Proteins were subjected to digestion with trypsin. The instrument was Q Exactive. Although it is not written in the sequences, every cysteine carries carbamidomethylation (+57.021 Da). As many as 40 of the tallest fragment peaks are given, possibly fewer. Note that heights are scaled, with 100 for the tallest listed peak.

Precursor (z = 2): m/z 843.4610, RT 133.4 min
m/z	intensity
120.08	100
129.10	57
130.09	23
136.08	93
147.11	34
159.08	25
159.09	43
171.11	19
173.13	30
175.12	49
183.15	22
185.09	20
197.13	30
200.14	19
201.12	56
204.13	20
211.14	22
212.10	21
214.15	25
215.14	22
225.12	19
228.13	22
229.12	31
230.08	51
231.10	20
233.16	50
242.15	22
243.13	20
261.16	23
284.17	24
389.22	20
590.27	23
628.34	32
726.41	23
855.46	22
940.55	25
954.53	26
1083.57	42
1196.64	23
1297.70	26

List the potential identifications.
FLQTLEVELESLHK (0.99)

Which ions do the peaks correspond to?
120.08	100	F immonium
129.10	57	y1-H2O
130.09	23	y1-NH3
136.08	93	?
147.11	34	y1
159.08	25	?
159.09	43	?
171.11	19	?
173.13	30	?
175.12	49	?
183.15	22	?
185.09	20	?
197.13	30	?
200.14	19	?
201.12	56	?
204.13	20	?
211.14	22	?
212.10	21	?
214.15	25	?
215.14	22	?
225.12	19	?
228.13	22	?
229.12	31	?
230.08	51	?
231.10	20	?
233.16	50	a2
242.15	22	?
243.13	20	?
261.16	23	b2
284.17	24	y2
389.22	20	b3
590.27	23	?
628.34	32	?
726.41	23	y6
855.46	22	y7
940.55	25	?
954.53	26	y8
1083.57	42	y9
1196.64	23	y10
1297.70	26	y11

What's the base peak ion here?
The identity of the m/z 120.08 peak is F immonium: the immonium ion of phenylalanine.

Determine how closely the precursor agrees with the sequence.
The calculated m/z is 843.4591, so the error is +2.3 ppm.

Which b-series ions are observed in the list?
b2 and b3.

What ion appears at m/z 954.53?
You are looking at y8 at m/z 954.53, which corresponds to the last 8 residues (VELESLHK), charge 1+.